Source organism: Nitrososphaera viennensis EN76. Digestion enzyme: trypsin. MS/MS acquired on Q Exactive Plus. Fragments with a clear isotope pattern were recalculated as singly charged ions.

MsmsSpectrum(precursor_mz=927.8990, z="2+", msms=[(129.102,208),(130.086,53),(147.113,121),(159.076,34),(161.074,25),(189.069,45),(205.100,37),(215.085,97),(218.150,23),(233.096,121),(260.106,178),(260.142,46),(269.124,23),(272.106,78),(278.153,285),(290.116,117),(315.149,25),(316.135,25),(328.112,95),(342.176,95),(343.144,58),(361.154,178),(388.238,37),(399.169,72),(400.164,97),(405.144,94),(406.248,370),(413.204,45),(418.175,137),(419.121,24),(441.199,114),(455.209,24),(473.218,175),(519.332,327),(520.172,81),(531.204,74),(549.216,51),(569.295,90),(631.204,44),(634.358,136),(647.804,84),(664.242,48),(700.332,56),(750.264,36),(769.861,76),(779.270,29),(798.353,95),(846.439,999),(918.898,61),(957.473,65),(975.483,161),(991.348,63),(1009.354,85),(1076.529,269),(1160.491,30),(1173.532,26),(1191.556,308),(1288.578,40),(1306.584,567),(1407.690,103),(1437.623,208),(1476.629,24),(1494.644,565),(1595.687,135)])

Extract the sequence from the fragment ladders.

The precursor at m/z 927.8990, charge 2+, has a neutral mass of 1853.783 Da.

y series read C-terminus first; origin at water plus a proton (19.018):
y1 147.113: +128.095 = K
y2 278.153: +131.040 = M
y3 406.248: +128.095 = K
y4 519.332: +113.084 = L/I
y5 634.358: +115.026 = D
y7 846.439: +212.081 = maybe D + P; order not shown
y8 975.483: +129.044 = E
y9 1076.529: +101.046 = T
y10 1191.556: +115.027 = D
y11 1306.584: +115.028 = D
y12 1437.623: +131.039 = M
y13 1494.644: +57.021 = G
y14 1595.687: +101.043 = T
Last y -> MH+ (whole peptide): 259.10 = maybe C(+57.02) + V, or M + Q; order not shown

Series: b; read from: N-terminus; start: a proton (1.007):
b 260.106: +259.099 = maybe C(+57.02) + V, or M + Q; order not shown
b 361.154: +101.048 = T
b 418.175: +57.021 = G
b 549.216: +131.041 = M
b 664.242: +115.026 = D
b 779.270: +115.028 = D
b 1009.354: +230.084 = maybe E + T; order not shown

So far the sequence reads {259.099}TGMDDTE{212.081}DLKMK, with masses in place of the unread parts. L = Leu or Ile.

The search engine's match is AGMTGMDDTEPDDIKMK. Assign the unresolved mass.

The gap of 259.099 is AGM, calculated 259.099.
The gap of 212.081 is PD, calculated 212.080.
The peptide's calculated mass is 1853.785 Da.

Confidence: 0.99
Interpreted peaks: 129.102: y1-H2O, 130.086: y1-NH3, 147.113: y1, 159.076: int(TG), 161.074: int(GM-CO), 189.069: int(GM), 205.100: int(MT-CO), 215.085: int(MT-H2O), 233.096: int(MT), 260.106: b3, 260.142: y2-H2O, 272.106: int(GMT-H2O), 278.153: y2, 290.116: int(GMT), 328.112: int(PDD), 343.144: b4-H2O, 361.154: b4, 388.238: y3-H2O, 400.164: b5-H2O, 405.144: int(TGMD), 406.248: y3, 418.175: b5, 419.121: int(GMDD), 441.199: int(PDDI), 519.332: y4, 531.204: b6-H2O, 549.216: b6, 569.295: int(PDDIK), 634.358: y5, 664.242: b7, 700.332: int(PDDIKM), 779.270: b8, 798.353: y14++, 846.439: y7, 918.898: prec-H2O++, 957.473: y8-H2O, 975.483: y8, 991.348: b10-H2O, 1009.354: b10, 1076.529: y9, 1191.556: y10, 1288.578: y11-H2O, 1306.584: y11, 1437.623: y12, 1476.629: y13-H2O, 1494.644: y13, 1595.687: y14